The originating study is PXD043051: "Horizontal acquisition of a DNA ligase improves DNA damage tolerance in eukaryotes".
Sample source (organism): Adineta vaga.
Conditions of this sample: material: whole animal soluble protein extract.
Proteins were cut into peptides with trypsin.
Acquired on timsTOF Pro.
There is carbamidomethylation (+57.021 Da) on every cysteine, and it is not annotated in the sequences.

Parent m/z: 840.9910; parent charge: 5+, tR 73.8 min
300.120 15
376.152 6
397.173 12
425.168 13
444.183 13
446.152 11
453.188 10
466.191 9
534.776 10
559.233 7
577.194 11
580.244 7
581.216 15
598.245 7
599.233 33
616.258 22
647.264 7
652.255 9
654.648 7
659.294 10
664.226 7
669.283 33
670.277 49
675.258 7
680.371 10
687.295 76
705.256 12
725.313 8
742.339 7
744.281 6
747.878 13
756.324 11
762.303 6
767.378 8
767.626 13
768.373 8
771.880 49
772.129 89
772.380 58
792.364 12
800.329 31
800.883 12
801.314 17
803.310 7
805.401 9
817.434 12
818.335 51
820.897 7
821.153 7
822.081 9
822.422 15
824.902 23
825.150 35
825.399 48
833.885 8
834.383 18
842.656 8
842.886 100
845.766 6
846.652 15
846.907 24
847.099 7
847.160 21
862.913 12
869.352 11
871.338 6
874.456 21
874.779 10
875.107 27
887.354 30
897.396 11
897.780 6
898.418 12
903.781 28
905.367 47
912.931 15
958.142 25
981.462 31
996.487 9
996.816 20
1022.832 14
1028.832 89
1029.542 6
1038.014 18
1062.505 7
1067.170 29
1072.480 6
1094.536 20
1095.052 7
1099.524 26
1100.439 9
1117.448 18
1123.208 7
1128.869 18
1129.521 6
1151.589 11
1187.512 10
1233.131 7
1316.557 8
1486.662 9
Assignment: QLDGSDAMSPDPDYSSAYLILHTDNPSLEGHGHSFTIGR
Confidence: 99%
Mods: none; Calculated mass: 4199.9131 Da; Intensity explained: 50%; Backbone bonds with an ion: 21 of 38; Measured neutral mass: 4199.919 Da; Order not fixed by the main ion series: Q1-D6, Y18-L19, T23-N25, P26-E29, G30-H31, S34-R39
Matched peaks:
int. SPD: 300.120
int. PDY: 376.152
b4-NH3: 397.173
int. PDPD: 425.168
y10(2+): 534.776
b6-H2O: 598.245
b6-NH3: 599.233
b6: 616.258
y18(3+): 654.648
b7-H2O: 669.283
b7-NH3: 670.277
int. PDPDYS: 675.258
y6: 680.371
b7: 687.295
y14(2+): 747.878
b8-H2O: 800.329
b8-NH3: 801.314
y7: 817.434
b8: 818.335
y22(3+): 822.081
y22(3+) isotope: 822.422
y23(3+): 845.766
y8: 874.456
y24(3+): 874.779
y24(3+) isotope: 875.107
b9-H2O: 887.354
y25(3+): 903.781
b9: 905.367
y17(2+): 912.931
y26(3+): 958.142
y18(2+): 981.462
y27(3+): 996.487
y27(3+) isotope: 996.816
y28(3+): 1028.832
y19(2+): 1038.014
y29(3+): 1067.170
y20(2+): 1094.536
y30(3+): 1099.524
b11-NH3: 1100.439
b11: 1117.448